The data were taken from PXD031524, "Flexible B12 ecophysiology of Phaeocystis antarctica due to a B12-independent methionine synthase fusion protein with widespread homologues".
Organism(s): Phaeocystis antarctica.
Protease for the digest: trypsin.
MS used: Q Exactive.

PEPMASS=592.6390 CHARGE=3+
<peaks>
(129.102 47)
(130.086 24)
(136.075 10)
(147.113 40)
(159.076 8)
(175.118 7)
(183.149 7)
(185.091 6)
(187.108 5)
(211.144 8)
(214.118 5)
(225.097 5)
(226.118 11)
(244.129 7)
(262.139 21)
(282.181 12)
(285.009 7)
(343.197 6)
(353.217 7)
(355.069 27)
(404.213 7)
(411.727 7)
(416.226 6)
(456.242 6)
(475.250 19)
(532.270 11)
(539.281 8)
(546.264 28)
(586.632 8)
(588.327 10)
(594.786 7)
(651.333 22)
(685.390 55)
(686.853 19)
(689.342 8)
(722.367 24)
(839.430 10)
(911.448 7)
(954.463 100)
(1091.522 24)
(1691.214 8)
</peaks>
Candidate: SATRPSPAADHPLAAADK [very high]
PTMs: none; Intensity explained: 82%; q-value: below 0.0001; From protein: RRM domain-containing protein (PANT1444_LOCUS8732, A0A7S0EIV0); Protein positions: 116-133; Order not fixed by the main ion series: S1-A2, T3-R4, P5-A9
What each peak is:
* 147.113 = y1+
* 262.139 = y2+
* 404.213 = y4+
* 475.250 = y5+
* 685.390 = y7+
* 343.197 = y7++
* 411.727 = y8++
* 159.076 = b2+
* 416.226 = b4+
* 839.430 = b9+
* 954.463 = b10+
* 1091.522 = b11+
* 546.264 = b11++
* 594.786 = b12++
* 651.333 = b13++
* 686.853 = b14++
* 722.367 = b15++
* 129.102 = y1-H2O+
* 130.086 = y1-NH3+
* 244.129 = y2-H2O+
* 586.632 = precursor-H2O+++
* 183.149 = int PL-CO
* 185.091 = int PS
* 211.144 = int PL
* 214.118 = int AAA
* 282.181 = int PLA
* 353.217 = int PLAA
* 539.281 = int PLAAAD